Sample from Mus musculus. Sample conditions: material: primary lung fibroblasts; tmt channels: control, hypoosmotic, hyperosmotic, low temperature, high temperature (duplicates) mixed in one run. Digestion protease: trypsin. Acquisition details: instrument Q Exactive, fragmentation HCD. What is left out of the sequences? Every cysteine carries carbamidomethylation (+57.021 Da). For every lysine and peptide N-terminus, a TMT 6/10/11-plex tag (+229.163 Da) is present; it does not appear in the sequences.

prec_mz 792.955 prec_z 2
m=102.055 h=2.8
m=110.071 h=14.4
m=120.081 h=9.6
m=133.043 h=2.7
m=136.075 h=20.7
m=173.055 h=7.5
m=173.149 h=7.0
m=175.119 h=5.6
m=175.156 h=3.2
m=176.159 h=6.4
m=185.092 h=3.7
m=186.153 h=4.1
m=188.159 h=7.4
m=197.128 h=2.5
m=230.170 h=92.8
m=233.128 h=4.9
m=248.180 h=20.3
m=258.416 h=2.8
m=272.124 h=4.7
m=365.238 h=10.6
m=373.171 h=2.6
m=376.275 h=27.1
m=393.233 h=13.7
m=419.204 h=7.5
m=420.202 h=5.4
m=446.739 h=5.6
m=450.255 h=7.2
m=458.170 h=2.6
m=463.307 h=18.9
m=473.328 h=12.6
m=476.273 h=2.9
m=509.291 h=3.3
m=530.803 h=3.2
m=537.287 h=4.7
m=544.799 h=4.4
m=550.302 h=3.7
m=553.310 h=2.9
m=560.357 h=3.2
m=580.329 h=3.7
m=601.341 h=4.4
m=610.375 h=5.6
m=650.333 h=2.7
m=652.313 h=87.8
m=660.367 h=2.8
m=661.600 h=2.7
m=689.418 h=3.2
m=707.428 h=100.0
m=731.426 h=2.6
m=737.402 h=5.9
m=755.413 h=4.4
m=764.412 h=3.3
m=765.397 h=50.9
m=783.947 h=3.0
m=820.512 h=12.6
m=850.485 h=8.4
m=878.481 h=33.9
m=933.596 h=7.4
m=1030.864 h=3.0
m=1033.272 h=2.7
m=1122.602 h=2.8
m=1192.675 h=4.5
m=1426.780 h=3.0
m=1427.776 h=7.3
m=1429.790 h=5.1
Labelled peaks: 707.43 = y4+, 230.17 = cleaved tag, 652.31 = b4+, 765.40 = b5+, 878.48 = b6+, 376.28 = y1+, 136.08 = immonium Y, 463.31 = y2+, 393.23 = b1+, 820.51 = y5+, 365.24 = a1+, 120.08 = immonium F, 850.49 = a6+, 933.60 = y6+, 450.26 = b2+, 737.40 = a5+, 610.38 = y3+, 537.29 = b3+, 1192.68 = y9+, 509.29 = a3+, 689.42 = y4-H2O+, 783.95 = prec-H2O++, 1122.60 = b8+, 373.17 = int GSDI
Call: YGSDIIPFSK [99%]
Chemical formula: C69[13C]8H119N13[15N]2O20
Theoretical neutral mass: 1583.8965 Da
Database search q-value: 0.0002
Organism: Mus musculus
Precursor neutral mass: 1583.895 Da
Stretches of unproven order: none